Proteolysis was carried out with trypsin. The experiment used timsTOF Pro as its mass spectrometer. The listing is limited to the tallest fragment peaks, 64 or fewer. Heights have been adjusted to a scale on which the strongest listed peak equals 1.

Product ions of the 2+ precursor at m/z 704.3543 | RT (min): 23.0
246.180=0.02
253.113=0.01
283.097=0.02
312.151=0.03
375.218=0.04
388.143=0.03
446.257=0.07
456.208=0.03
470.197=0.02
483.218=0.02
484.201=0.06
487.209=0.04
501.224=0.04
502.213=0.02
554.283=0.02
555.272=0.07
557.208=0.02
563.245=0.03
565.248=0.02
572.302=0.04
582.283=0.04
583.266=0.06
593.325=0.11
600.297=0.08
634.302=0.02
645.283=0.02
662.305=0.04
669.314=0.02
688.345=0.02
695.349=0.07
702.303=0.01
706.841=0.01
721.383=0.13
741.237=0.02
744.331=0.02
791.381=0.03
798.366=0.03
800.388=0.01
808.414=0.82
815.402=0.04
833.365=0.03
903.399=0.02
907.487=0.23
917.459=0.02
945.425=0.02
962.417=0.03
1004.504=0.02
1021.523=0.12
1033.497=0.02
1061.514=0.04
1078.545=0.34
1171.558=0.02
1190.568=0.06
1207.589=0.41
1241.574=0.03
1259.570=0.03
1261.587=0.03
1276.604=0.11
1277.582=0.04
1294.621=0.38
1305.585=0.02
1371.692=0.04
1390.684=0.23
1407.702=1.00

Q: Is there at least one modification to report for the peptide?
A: No, none.

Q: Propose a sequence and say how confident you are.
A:
#1 ISEGNVSQFAEVK	secure

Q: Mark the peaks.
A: precursor = 1407.702; y7 = 808.414; y11 = 1207.589; y12 = 1294.621; y10 = 1078.545; y8 = 907.487; y6 = 721.383; y9 = 1021.523; y5 = 593.325; y12-H2O = 1276.604; b6 = 600.297; precursor-H2O++ = 695.349; y4 = 446.257; b6-NH3 = 583.266; y11-NH3 = 1190.568; b5-NH3 = 484.201; b6-H2O = 582.283; y12-NH3 = 1277.582; a6 = 572.302; y3 = 375.218; y10-NH3 = 1061.514; b5 = 501.224; b3-H2O = 312.151; b12 = 1261.587; internal SEGN = 388.143; b8-NH3 = 798.366; y7-NH3 = 791.381; b5-H2O = 483.218; y9-NH3 = 1004.504; b9-NH3 = 945.425; b7-H2O = 669.314; b10 = 1033.497; y2 = 246.180